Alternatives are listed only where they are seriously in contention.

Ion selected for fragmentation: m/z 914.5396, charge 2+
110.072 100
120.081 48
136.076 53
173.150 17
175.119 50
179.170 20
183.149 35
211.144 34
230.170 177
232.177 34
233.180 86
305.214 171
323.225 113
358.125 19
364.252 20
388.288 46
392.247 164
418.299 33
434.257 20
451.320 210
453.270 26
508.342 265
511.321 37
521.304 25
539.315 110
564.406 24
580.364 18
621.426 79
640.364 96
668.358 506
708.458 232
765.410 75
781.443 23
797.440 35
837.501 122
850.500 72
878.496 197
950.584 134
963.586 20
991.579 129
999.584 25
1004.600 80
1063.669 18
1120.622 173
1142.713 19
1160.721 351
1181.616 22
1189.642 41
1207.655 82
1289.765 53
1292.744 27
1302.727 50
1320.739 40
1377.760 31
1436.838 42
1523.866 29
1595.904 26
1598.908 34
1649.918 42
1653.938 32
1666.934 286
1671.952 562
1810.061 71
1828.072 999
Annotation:
mz,ion
120.08,imm F
183.15,internal PI-CO
211.14,internal PI
305.21,cleaved tag
364.25,a(1)
392.25,b(1)
451.32,y(1)
453.27,internal EPIL
508.34,y(2)
511.32,a(2)
521.30,b(2)-H2O
539.32,b(2)
621.43,y(3)
640.36,a(3)
668.36,b(3)
708.46,y(4)
765.41,b(4)
837.50,y(5)
850.50,a(5)
878.50,b(5)
950.58,y(6)
963.59,a(6)
991.58,b(6)
1063.67,y(7)
1120.62,b(7)
1142.71,y(8)-H2O
1160.72,y(8)
1189.64,b(8)-H2O
1207.66,b(8)
1289.77,y(9)
1292.74,a(9)
1302.73,b(9)-H2O
1320.74,b(9)
1377.76,b(10)
1436.84,y(10)
1828.07,precursor
Sequence: (tmtpro)-SFEPILESLGK(tmtpro)
Confidence in the match: 99%
Chemical formula: C72[13C]14H140N14[15N]4O24
Calculated mass: 1827.0639 Da
Precursor mass error: +0.4 ppm
Matched intensity: 70%
Protein: Coiled-coil and C2 domain-containing protein 1B (CC2D1A, A0A9F2NQG2)
Organism: Python bivittatus
Measured neutral mass: 1827.065 Da

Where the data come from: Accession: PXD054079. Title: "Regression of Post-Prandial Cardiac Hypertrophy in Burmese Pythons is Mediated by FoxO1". Species sampled: Python bivittatus. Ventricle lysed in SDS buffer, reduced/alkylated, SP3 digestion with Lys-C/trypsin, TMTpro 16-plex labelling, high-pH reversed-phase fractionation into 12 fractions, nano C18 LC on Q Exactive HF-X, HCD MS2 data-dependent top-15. Conditions of this sample: material: heart ventricle tissue; mixed: pooled feeding timepoints (TMT multiplex). Proteolytic enzyme: trypsin. Tandem mass spectra were obtained on Q Exactive HF-X. Charge deconvolution was applied to those fragments whose charge was readable.